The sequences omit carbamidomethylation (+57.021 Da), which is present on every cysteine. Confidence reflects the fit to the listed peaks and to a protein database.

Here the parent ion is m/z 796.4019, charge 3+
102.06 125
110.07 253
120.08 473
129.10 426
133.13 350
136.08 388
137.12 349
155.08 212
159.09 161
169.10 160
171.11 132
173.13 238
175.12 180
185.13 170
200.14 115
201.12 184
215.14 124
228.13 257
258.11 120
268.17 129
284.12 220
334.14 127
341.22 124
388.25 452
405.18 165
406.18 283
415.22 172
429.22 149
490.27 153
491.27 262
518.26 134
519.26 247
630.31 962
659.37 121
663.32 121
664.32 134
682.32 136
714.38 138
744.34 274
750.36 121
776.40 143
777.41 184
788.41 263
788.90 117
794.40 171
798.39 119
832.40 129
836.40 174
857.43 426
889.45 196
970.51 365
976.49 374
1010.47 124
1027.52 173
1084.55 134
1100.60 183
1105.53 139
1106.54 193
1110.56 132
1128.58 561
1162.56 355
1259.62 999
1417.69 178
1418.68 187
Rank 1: LMRDNNLLGTPGESTEEELLR
Certainty: 0.99
PTMs: none; Theoretical neutral mass: 2386.1798 Da; Protein match: E3 ubiquitin-protein ligase RLIM (RLIM, Q9NVW2); Organism: Homo sapiens
Peak annotations:
102.06 125 imm E
110.07 253 ?
120.08 473 ?
129.10 426 ?
133.13 350 ?
136.08 388 ?
137.12 349 ?
155.08 212 internal PG
159.09 161 ?
169.10 160 ?
171.11 132 internal LG
173.13 238 ?
175.12 180 y1
185.13 170 ?
200.14 115 internal NL-CO
201.12 184 b3++
215.14 124 ?
228.13 257 internal NL
258.11 120 ?
268.17 129 ?
284.12 220 internal PGE
334.14 127 ?
341.22 124 internal NLL
388.25 452 ?
405.18 165 ?
406.18 283 ?
415.22 172 ?
429.22 149 b7++
490.27 153 ?
491.27 262 ?
518.26 134 ?
519.26 247 ?
630.31 962 b5
659.37 121 y5
663.32 121 ?
664.32 134 ?
682.32 136 ?
714.38 138 ?
744.34 274 b6
750.36 121 ?
776.40 143 ?
777.41 184 ?
788.41 263 y6
788.90 117 ?
794.40 171 ?
798.39 119 ?
832.40 129 ?
836.40 174 ?
857.43 426 b7
889.45 196 y7
970.51 365 b8
976.49 374 y8
1010.47 124 ?
1027.52 173 b9
1084.55 134 ?
1100.60 183 ?
1105.53 139 y9
1106.54 193 ?
1110.56 132 b10-H2O
1128.58 561 b10
1162.56 355 y10
1259.62 999 y11
1417.69 178 y13
1418.68 187 ?

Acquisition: Species of origin: Homo sapiens. Recorded for this sample: extract: whole proteome; method: triplex SILAC (light/medium/heavy), basic reversed-phase fractionation, Q Exactive; silac mix: light DMSO, medium lenalidomide 1 uM, heavy lenalidomide 10 uM; fraction: 01. Cleavage enzyme: trypsin. Fragmentation by HCD.